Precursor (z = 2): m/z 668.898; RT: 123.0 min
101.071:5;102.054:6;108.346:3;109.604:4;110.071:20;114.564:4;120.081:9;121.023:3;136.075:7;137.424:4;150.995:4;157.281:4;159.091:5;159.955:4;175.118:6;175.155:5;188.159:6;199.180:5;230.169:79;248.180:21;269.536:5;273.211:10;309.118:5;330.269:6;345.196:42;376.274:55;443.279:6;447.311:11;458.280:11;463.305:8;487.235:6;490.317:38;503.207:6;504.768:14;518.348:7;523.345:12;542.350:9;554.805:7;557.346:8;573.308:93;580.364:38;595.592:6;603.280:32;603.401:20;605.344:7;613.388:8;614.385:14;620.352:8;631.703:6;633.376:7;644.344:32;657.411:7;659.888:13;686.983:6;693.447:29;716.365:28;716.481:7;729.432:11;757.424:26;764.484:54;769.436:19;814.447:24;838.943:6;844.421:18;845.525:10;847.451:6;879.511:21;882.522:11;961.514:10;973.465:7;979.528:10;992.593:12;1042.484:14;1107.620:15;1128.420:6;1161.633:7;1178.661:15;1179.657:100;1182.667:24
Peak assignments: 376.274 is y1 | 523.345 is y2 | 580.364 is y3 | 693.447 is y4 | 764.484 is y5 | 879.511 is y6 | 992.593 is y7 | 345.196 is b1 | 458.280 is b2 | 573.308 is b3 | 644.344 is b4 | 757.424 is b5 | 814.447 is b6 | 961.514 is b7 | 729.432 is a5 | 659.888 is prec-H2O^2 | 120.081 is imm F | 230.169 is whole tag
ID: [TMT6plex]-DLN[Deamidated]ALGFK[TMT6plex]
Match confidence: very high, 99%
Backbone bonds with an ion: 7 of 7; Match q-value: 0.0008; Protein's organism: Felis catus; Measured neutral mass: 1335.781 Da; Order not fixed by the main ion series: none

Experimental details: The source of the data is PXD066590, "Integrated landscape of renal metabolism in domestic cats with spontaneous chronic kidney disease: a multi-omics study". This sample is of Felis catus origin. Experimental condition: material: kidney cortex. Protein digestion was performed with trypsin. The mass spectrometer was Orbitrap Fusion Lumos.